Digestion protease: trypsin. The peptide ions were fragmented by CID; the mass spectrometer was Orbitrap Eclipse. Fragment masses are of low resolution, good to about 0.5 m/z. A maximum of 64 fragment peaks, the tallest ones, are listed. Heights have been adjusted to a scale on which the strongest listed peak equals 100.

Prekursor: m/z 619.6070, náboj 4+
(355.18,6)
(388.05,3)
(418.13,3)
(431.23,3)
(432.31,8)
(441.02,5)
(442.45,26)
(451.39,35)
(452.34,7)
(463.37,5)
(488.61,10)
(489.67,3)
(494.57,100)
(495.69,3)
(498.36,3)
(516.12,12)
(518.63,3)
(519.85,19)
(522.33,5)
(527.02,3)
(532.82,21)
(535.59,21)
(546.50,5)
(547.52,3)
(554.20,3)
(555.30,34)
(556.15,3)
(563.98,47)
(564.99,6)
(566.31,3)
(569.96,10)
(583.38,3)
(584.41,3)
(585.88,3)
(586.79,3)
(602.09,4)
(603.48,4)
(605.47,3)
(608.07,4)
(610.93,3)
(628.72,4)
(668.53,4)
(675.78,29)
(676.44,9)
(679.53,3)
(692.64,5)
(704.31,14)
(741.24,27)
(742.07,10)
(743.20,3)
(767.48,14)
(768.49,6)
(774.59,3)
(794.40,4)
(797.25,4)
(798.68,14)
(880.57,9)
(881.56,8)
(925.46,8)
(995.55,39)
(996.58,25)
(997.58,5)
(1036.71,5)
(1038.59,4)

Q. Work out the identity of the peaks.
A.
  451.39 y1 +K[+304.2071]
  442.45 y2++ +K[+304.2071]
  535.59 y3++ +W
  563.98 y4++ +G
  692.64 y6++ +QE
  741.24 y7++ +P
  494.57 y7+++
  798.68 y8++ +D
  532.82 y8+++
  767.48 b4
  880.57 b5 +I
  995.55 b6 +D
  675.78 b9++ +PQE
  704.31 b10++ +G
  452.34 y1 isotope
  768.49 b4 isotope
  996.58 b6 isotope

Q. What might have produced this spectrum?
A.
- [+304.2071]-LSDFIDPQEGWK[+304.2071]K[+304.2071]	99%